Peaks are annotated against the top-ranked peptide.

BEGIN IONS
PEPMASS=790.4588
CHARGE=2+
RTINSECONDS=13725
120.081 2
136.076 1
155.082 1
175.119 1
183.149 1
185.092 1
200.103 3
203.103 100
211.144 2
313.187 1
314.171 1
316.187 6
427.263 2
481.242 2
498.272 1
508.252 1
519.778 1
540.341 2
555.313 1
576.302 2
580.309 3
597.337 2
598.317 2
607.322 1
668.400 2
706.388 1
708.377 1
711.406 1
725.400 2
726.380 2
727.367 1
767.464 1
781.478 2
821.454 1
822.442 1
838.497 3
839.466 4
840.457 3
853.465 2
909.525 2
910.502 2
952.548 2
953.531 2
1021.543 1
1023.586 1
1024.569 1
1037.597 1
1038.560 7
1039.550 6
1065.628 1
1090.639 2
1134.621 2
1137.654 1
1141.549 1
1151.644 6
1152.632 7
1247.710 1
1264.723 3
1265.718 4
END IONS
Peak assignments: y(2) +PS at 203.103, y(3) +L at 316.187, b(3) +GAA at 200.103, b(4) +L at 313.187, b(6) +NA at 498.272, b(7) +V at 597.337, b(8) +Q at 725.400, b(10) +LA at 909.525, b(11) +E at 1038.560, b(12) +L at 1151.644, b(13) +L at 1264.723, y(2)-H2O at 185.092, y(10)-NH3 at 1065.628, b(6)-NH3 at 481.242, b(7)-NH3 at 580.309, b(9)-NH3 at 821.454, b(11)-NH3 at 1021.543, b(12)-NH3 at 1134.621, b(13)-NH3 at 1247.710, internal-LP-CO at 183.149, internal-LP at 211.144, internal-LAE at 314.171
Best match: GAALNAVQLAELLLPS
Match confidence: secure, 99%
Modified residues: none
Share of listed intensity explained: 67%
Backbone bonds with an ion: 10 of 15
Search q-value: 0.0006
Precursor neutral mass: 1578.903 Da

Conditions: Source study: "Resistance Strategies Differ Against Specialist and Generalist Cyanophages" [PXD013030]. The sample: organism: Synechococcus; treatment: cyanophage infection. Proteins were cut into peptides with trypsin. The measurements used Q Exactive as the mass spectrometer and HCD for fragmentation.